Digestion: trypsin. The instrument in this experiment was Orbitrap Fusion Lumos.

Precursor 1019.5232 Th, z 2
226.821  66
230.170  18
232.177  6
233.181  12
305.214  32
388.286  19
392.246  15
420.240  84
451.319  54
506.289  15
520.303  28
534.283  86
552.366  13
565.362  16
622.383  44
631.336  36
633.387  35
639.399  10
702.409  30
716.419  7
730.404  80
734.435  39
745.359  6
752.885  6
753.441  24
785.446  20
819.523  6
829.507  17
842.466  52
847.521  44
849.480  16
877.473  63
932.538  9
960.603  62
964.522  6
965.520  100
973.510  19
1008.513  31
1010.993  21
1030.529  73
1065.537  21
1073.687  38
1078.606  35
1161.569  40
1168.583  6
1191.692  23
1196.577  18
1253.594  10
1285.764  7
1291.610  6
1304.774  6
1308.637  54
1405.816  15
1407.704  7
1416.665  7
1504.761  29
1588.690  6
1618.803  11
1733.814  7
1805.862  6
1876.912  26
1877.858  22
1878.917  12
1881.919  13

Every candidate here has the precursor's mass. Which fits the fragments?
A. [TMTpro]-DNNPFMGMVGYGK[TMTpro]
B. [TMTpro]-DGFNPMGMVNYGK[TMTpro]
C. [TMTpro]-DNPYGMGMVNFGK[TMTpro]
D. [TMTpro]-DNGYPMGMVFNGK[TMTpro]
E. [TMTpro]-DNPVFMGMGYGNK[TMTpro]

Answer: E
Matched b and y ions per candidate: 6 for A, 5 for B, 8 for C, 8 for D and 23 for E.

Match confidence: near certain, 99%
Annotation:
305.21  intact tag
392.25  a1
420.24  b1
451.32  y1
506.29  a2
534.28  b2
565.36  y2
622.38  y3
631.34  b3
702.41  a4
730.40  b4
752.89  y11++
785.45  y4
842.47  y5
849.48  a5
877.47  b5
973.51  y6
1008.51  b6
1030.53  y7
1065.54  b7
1161.57  y8
1168.58  a8
1196.58  b8
1253.59  b9
1291.61  y9-NH3
1308.64  y9
1407.70  y10
1416.67  b10
1504.76  y11
1618.80  y12
Another precursor seems to contribute: [TMTpro]-SQITIILPDNSTK[TMTpro]/2 at m/z 1019.61, with b2 520.30, y2 552.37, b3 633.39, y3 639.40, b4 734.44, y4 753.44, b5 847.52, b6 960.60, y6 965.52, b7 1073.69, y7 1078.61, y8 1191.69, b9 1285.76, y9 1304.77, y10 1405.82